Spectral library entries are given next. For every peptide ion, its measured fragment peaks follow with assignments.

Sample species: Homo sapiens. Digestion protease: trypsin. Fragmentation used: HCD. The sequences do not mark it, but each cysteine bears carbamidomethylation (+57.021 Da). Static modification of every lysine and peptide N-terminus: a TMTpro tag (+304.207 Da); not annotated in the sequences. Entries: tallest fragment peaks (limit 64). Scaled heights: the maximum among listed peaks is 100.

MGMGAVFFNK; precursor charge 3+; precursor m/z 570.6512
110.071 8
120.076 3
120.080 100 imm(F)
136.076 1
183.149 1
217.097 2
219.149 2 internal VF-CO
230.172 5
247.144 1 internal VF
262.118 2 internal FN
267.149 9 internal FF-CO
295.144 2 internal FF
305.216 9 tag ion
312.663 2
341.173 5
376.692 2
388.289 7
408.261 1 a1
436.256 6 b1
451.321 19 y1
461.306 2
493.277 9 b2
508.343 1
548.337 6 y2-NH3
564.361 1
565.363 34 y2
576.331 2
596.322 2 a3
607.411 1
624.317 6 b3
649.405 2
675.399 1
680.337 1
681.338 41 b4
683.336 1
694.378 1
695.404 3 y3-NH3
712.431 17 y3
724.380 14 a5
751.373 2
752.375 66 b5
823.449 5 a6
840.418 1
851.444 27 b6
859.500 7 y4
970.515 1 a7
998.512 4 b7
Estimated confidence: secure

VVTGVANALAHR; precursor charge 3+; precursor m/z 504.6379
110.071 15 imm(H)
112.087 2 imm(R-NH3)
120.081 6
136.075 2
141.066 5
157.097 3 internal GV
157.133 2
158.092 9 y1-NH3
169.060 2
175.119 31 y1
183.112 2
186.087 12 internal AN
209.103 5 internal AH
212.102 2
248.653 2 y4++
252.145 5
257.124 5 internal ANA
284.172 2 y5++
293.698 25
295.151 9 y2-NH3
299.171 2 internal NAL
302.703 2
305.215 6 tag ion
312.178 10 y2
322.209 16
325.187 3
341.193 2 y6++
366.188 6 y3-NH3
368.198 2 y7-NH3++
376.289 9 a1
376.711 2 y7++
380.748 4
383.215 30 y3
404.283 51 b1
436.257 6
475.357 2 a2
479.272 3 y4-NH3
496.298 28 y4
506.282 2
508.806 3
550.308 3 y5-NH3
567.335 23 y5
577.319 4
586.389 4 b3-H2O
604.399 15 b3
617.392 3
643.410 10 b4-H2O
647.323 2
660.417 3
661.420 100 b4
664.351 9 y6-NH3
681.377 39 y6
692.342 5
732.494 8 a5
735.388 14 y7-NH3
752.414 42 y7
760.489 23 b5
763.382 4
831.526 10 b6
851.482 3 y8
891.477 4 y9-NH3
908.504 7 y9
945.568 2 b7
1009.551 3 y10
Estimated confidence: secure

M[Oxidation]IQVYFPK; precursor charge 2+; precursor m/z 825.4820
110.071 12
120.081 15 imm(F)
136.076 14 imm(Y)
175.119 20
230.171 18
233.181 9
258.155 7
305.215 21 tag ion
322.154 6
357.225 12
376.289 5
388.252 14
388.289 5
404.283 9
407.226 8
418.300 7
421.222 6
447.326 15
451.321 23 y1
452.250 16 b1
464.247 21
501.336 11 b2-CH4SO
523.783 8
537.781 12
548.374 100 y2
565.330 6 b2
581.324 8
582.328 16
601.402 5
602.302 11
629.395 27 b3-CH4SO
632.370 6
667.416 7
676.416 5
693.392 16 b3
695.439 26 y3
700.468 7
728.463 33 b4-CH4SO
765.457 5
776.438 7
792.461 16 b4
793.482 29 p-CH4SO++
796.461 15
853.986 5
858.504 17 y4
863.535 6
874.500 7
891.525 33 b5-CH4SO
955.525 15 b5
957.575 7 y5
1010.601 7
1038.594 23 b6-CH4SO
1102.593 7 b6
1246.655 10
1424.824 7
1425.823 10
1428.826 5
1429.829 6
1430.839 7
1488.795 21
1489.792 26
1492.805 12
1493.811 14
1494.815 15
Estimated confidence: secure

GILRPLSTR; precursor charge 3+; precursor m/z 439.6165
112.087 23 imm(R-NH3)
113.071 4
115.052 4
115.087 18
116.071 9
144.078 4
157.108 4 y1-H2O
158.092 16 y1-NH3
175.119 52 y1
183.149 8 internal PL-CO
189.087 3 internal ST
211.144 5 internal PL
253.166 11
259.140 6 y2-NH3
276.167 4 y2
286.189 3
287.171 8 y5++
298.176 3 internal PLS
346.171 5 y3-NH3
356.708 5 y6-NH3++
358.761 4
362.238 19 b1
363.198 13 y3
372.757 14 b4++
419.934 3
424.942 4
447.327 9 a2
463.828 6
475.322 37 b2
476.282 9 y4
477.826 5 b6++
507.345 4
512.336 4 b7-H2O++
521.342 6 b7++
543.331 3
544.337 4
549.856 3
555.323 5 y5-H2O
556.303 10 y5-NH3
556.839 4
557.873 6
569.344 4
569.839 15
572.848 11
573.334 100 y5
577.852 23
578.352 59
578.852 69
580.858 54
584.367 3
588.407 11 b3
592.350 5
593.350 5
594.355 7
605.432 8
669.404 3
712.408 20 y6-NH3
727.480 7 b4-NH3
782.484 4
825.492 33 y7-NH3
938.576 10 y8-NH3
952.588 5
953.589 6
995.598 18
Estimated confidence: secure

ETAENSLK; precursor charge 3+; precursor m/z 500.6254
110.071 3
139.050 2
155.118 3
156.077 3
157.061 5
158.092 2
167.045 2
173.092 2 internal TA
173.128 9
174.087 3 internal NS-CO
181.061 2
184.071 6 internal NS-H2O
199.071 2
201.087 3 internal AE
202.082 4 internal NS
226.082 8 internal EN-H2O
230.172 5
232.178 2
233.182 3
244.093 3 internal EN
259.151 3
268.093 2
280.673 2
282.706 2 y2++
294.670 3
295.104 2
296.088 2
305.216 8 tag ion
313.114 3
381.176 2
388.289 4
406.264 3 a1
434.259 21 b1
450.318 3
451.321 100 y1
459.729 4
461.306 2
468.733 4
491.279 2
507.310 4 a2
517.296 14 b2-H2O
535.306 34 b2
562.314 2
564.405 27 y2
578.349 7 a3
588.333 7 b3-H2O
604.327 4
605.338 2
606.343 41 b3
622.337 6
651.437 8 y3
707.390 8 a4
723.384 2
735.386 39 b4
748.455 2 y4-NH3
751.381 10
752.395 3
765.481 3 y4
821.437 2 a5
849.428 11 b5
865.423 5
908.467 2 a6
918.450 8 b6-H2O
936.460 5 b6
Estimated confidence: secure